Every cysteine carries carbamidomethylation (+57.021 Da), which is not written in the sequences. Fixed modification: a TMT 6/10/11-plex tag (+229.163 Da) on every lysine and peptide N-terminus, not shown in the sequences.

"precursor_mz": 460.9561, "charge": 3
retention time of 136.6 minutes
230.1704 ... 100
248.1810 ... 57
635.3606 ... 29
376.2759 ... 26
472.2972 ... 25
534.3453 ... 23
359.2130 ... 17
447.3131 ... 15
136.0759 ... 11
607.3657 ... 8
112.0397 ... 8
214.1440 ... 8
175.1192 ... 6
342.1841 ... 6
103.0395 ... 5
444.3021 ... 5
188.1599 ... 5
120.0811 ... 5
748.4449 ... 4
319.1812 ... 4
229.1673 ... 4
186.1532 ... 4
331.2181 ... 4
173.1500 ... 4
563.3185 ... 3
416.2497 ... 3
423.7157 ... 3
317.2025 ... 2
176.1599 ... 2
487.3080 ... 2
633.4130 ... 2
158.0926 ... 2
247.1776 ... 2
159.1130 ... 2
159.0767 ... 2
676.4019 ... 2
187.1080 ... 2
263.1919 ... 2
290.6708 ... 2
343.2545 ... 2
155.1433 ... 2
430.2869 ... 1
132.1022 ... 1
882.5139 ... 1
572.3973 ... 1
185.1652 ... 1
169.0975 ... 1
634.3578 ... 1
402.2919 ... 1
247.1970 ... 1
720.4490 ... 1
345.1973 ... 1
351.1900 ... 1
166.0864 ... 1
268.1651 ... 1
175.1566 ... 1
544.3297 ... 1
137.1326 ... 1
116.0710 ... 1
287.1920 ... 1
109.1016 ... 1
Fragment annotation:
| m/z | ion |
|---|---|
| 136.0759 | immonium Y |
| 230.1704 | intact tag |
| 331.2181 | a1 |
| 359.2130 | b1 |
| 376.2759 | y1 |
| 430.2869 | y2-NH3 |
| 444.3021 | a2 |
| 447.3131 | y2 |
| 472.2972 | b2 |
| 534.3453 | y3 |
| 607.3657 | a3 |
| 633.4130 | y4 |
| 635.3606 | b3 |
| 720.4490 | a4 |
| 748.4449 | b4 |
Likeliest peptide: ELYIVSAK (0.99)
Formula: C59[13C]8H111N11[15N]2O17
Calculated monoisotopic mass: 1379.8430 Da
Mass error: +2.5 ppm
Cleavages seen: 7 of 7
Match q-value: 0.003
Protein match: HMG box domain-containing protein (EMIHUDRAFT_252069, R1FEL1)
Residues: 339-346
Taxon: Emiliania huxleyi
Stretches of unproven order: none

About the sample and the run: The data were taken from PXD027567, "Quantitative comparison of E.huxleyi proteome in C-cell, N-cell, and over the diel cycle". The sample comes from Emiliania huxleyi. Enzyme: trypsin. Instrument = Q Exactive HF; fragmentation = HCD.